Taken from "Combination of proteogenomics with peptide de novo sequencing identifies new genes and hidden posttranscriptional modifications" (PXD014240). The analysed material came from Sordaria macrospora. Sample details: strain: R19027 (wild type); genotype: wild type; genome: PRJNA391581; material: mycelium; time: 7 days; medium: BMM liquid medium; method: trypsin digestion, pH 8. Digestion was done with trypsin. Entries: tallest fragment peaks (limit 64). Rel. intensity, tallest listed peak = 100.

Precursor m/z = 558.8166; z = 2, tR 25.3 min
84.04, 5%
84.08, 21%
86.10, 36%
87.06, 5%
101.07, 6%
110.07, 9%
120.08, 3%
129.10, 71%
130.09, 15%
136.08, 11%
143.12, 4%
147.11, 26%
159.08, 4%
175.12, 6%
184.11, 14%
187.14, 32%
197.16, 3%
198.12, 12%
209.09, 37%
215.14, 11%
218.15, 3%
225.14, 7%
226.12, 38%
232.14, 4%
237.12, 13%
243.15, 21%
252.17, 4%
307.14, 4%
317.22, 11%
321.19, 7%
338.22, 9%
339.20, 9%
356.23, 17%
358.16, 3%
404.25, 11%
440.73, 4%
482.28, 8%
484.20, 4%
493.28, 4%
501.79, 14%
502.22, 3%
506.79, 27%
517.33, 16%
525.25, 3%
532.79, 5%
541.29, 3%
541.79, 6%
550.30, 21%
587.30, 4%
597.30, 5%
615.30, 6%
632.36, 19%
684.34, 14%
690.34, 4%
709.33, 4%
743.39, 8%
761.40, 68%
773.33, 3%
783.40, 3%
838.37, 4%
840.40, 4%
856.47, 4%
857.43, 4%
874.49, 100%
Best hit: NKLEDLSGIK
Conf.: confident
Elemental formula: C48H85N13O17 | Share of listed intensity explained: 65% | Cleavages seen: 9 of 9 | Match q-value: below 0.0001 | Source protein: Ureidoglycolate hydrolase (SMACR_06276, A0A8S8ZZ13) | Neutral mass: 1115.619 Da
Ions assigned: 84.04 immonium E-H2O, 84.08 immonium K-NH3, 86.10 immonium L/I, 87.06 a1+, 129.10 y1-H2O+, 130.09 y1-NH3+, 147.11 y1+, 225.14 b2-H2O+, 226.12 b2-NH3+, 243.15 b2+, 317.22 y3+, 338.22 b3-H2O+, 339.20 b3-NH3+, 356.23 b3+, 358.16 int(LED), 404.25 y4+, 493.28 y9-NH3++, 501.79 y9++, 517.33 y5+, 550.30 precursor-NH3++, 632.36 y6+, 743.39 y7-H2O+, 761.40 y7+, 840.40 b8-NH3+, 857.43 b8+, 874.49 y8+